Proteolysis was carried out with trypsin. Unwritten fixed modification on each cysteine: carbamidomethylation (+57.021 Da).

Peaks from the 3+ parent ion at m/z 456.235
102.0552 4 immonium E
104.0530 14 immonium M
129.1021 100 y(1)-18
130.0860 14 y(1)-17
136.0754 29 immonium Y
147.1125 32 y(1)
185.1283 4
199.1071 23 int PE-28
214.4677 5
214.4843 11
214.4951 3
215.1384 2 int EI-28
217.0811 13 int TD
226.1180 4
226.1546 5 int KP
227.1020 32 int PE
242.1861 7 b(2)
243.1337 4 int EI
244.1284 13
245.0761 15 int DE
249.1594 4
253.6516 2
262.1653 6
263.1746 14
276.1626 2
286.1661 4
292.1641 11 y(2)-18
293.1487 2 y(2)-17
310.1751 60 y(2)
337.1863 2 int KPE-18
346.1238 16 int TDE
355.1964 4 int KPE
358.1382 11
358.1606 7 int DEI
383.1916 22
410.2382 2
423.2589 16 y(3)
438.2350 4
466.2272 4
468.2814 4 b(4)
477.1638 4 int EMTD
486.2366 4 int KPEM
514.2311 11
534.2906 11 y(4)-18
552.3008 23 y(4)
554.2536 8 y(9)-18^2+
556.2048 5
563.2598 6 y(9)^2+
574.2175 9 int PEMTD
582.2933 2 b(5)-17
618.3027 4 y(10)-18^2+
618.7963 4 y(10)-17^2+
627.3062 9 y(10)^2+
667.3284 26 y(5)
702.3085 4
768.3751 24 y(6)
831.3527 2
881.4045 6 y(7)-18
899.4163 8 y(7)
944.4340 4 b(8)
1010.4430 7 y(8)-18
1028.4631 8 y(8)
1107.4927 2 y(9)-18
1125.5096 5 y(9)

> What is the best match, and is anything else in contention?
IKPEMTDEIYK
Match confidence: almost certain, 99%

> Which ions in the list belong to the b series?
b2, b4 and b8.

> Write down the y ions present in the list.
y1, y2, y3, y4, y5, y6, y7, y8, y9 and y10.

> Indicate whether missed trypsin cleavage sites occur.
Missed cleavages: none.